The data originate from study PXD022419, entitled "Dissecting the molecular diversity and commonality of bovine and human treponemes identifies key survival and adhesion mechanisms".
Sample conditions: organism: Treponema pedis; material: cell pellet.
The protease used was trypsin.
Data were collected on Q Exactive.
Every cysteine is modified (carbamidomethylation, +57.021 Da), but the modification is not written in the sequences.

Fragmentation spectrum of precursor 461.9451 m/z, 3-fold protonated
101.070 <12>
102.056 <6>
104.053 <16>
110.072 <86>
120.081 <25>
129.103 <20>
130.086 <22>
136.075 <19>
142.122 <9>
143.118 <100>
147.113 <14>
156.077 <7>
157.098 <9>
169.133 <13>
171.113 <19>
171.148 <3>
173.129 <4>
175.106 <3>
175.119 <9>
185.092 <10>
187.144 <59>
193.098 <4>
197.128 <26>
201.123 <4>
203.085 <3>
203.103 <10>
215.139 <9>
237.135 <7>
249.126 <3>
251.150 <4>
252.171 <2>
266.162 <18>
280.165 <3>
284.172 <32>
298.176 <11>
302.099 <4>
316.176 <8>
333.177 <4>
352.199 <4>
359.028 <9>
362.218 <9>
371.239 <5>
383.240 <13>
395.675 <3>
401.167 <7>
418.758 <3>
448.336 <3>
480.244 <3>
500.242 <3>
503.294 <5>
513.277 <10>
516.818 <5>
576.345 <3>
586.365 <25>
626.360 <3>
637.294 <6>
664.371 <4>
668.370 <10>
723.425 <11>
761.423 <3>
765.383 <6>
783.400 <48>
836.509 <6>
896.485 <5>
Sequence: TLHPVIHGGILAR (prob. 98%)
Modifications: none; Formula: C63H106N20O15; Bond coverage: 6 of 12; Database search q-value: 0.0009; Source protein: Bifunctional purine biosynthesis protein PurH (purH, S5ZNV0); Precursor neutral mass: 1382.813 Da
Peak annotations: {"y1": 175.119, "y6": 586.365, "y7": 723.425, "y7^2": 362.218, "y8": 836.509, "y8^2": 418.758, "y10^2": 516.818, "b2": 215.139, "b3": 352.199, "b2-H2O": 197.128, "a2": 187.144, "imm H": 110.072}